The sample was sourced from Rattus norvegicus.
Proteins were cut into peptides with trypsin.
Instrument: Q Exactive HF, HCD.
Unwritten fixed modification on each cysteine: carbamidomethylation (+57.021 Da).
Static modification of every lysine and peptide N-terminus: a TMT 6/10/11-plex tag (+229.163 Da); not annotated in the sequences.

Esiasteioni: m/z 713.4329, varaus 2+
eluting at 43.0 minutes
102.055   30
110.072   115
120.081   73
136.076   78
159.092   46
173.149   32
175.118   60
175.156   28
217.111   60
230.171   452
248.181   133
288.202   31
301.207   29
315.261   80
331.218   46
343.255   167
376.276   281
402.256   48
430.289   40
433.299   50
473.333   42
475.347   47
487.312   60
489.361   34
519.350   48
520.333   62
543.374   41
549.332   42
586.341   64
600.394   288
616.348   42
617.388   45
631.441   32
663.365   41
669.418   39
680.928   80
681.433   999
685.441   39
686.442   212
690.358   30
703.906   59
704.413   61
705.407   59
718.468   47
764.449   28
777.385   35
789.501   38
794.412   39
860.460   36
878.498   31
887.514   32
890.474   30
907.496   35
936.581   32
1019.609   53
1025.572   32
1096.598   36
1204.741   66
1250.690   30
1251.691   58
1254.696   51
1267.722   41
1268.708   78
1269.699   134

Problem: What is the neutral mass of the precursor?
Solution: It comes to 1424.851 Da, via (m/z − 1.00728) × 2.

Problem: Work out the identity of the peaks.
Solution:
* 376.276 = y1 +K
* 475.347 = y2 +V
* 631.441 = y4 +GV
* 718.468 = y5 +S
* 789.501 = y6 +A
* 936.581 = y7 +F
* 343.255 = b1 +L
* 1019.609 = y8-CH4SO
* 315.261 = a1
* 681.433 = parent-CH4SO²⁺
* 120.081 = immonium F
* 230.171 = whole tag

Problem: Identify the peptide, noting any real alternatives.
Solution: LM[+15.9949]FASGVVK
ID confidence: 99%

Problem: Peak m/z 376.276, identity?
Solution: m/z 376.276 is identified as y1, representing the last residue (K), charge 1+.

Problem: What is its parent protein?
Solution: Lipase maturation factor 2 (Lmf2, A1L1J9), residues 177 to 185.

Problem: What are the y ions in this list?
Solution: y1, y2, y4, y5, y6 and y7.

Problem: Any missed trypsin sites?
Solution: No, none.